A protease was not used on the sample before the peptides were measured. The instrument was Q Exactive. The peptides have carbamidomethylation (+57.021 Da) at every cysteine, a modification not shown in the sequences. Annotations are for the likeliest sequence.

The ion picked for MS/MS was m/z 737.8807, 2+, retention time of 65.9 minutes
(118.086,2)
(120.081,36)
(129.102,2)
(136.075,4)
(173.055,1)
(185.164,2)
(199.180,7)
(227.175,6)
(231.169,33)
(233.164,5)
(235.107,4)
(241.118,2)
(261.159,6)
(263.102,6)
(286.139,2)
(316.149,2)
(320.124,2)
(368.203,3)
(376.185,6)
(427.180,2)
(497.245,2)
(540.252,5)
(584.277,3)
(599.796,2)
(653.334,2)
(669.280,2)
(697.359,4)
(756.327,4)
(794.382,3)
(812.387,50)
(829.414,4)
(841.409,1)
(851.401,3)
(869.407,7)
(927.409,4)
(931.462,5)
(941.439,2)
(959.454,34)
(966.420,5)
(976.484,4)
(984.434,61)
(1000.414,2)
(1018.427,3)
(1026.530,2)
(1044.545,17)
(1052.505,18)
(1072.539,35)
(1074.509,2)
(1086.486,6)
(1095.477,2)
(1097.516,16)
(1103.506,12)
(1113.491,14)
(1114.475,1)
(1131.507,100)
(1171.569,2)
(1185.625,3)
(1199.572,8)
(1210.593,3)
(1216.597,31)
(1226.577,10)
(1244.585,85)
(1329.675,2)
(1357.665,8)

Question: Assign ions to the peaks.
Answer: 118.086 y1 +V | 231.169 y2 +L | 173.055 b2 +GD | 540.252 b5 +PNR | 756.327 b7 +ES | 869.407 b8 +L | 984.434 b9 +D | 1131.507 b10 +F | 1244.585 b11 +L | 1357.665 b12 +L | 851.401 b8-18 | 966.420 b9-18 | 1113.491 b10-18 | 1114.475 b10-17 | 1226.577 b11-18 | 841.409 a8 | 1103.506 a10 | 1216.597 a11 | 1329.675 a12 | 199.180 int(LL-28) | 227.175 int(LL) | 233.164 int(FL-28) | 235.107 int(DF-28) | 261.159 int(FL) | 263.102 int(DF) | 316.149 int(SLD) | 368.203 int(PNR) | 376.185 int(LDF) | 497.245 int(PNRE) | 584.277 int(PNRES) | 697.359 int(PNRESL) | 120.081 imm. F

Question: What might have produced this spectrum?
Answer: GDPNRESLDFLLV - 0.99

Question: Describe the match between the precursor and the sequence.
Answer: A theoretical m/z of 737.8805 puts the error at +0.3 ppm.